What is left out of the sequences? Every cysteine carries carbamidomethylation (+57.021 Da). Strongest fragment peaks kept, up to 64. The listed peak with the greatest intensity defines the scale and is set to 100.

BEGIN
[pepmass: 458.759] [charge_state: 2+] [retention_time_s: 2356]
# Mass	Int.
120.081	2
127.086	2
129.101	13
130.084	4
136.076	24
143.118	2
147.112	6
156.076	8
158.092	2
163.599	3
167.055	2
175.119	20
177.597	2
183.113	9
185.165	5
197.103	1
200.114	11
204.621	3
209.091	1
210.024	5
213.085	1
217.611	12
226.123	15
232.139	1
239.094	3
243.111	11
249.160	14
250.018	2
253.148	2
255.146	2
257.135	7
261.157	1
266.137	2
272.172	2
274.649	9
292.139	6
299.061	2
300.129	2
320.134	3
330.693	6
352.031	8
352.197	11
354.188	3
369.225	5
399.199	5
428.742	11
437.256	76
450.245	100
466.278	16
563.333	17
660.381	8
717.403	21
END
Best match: [+43.0058]-RGPPPPPR
How sure: fairly high
Not ruled out: -
Modified residues: carbamylation on the N-terminus
Molecular formula: C40H65N15O10
Calculated mass: 915.5039 Da
Backbone bonds with an ion: 7 of 7
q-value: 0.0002
Neutral mass: 915.503 Da
Stretches of unproven order: none
Ions assigned: {"y1": 175.12, "y2": 272.17, "y3": 369.23, "y4": 466.28, "y5": 563.33, "y6": 660.38, "y6++": 330.69, "y7": 717.40, "b1": 200.11, "b2": 257.14, "b3": 354.19, "b4++": 226.12, "b5++": 274.65, "y1-NH3": 158.09, "y2-NH3": 255.15, "y3-NH3": 352.20, "b4-NH3++": 217.61, "b5-NH3++": 266.14, "prec-NH3++": 450.25}

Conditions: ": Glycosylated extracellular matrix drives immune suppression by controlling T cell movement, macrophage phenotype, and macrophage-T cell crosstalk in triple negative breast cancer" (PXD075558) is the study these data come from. The sample originates from Homo sapiens. Cleavage enzyme: trypsin. The experiment used Q Exactive as its mass spectrometer.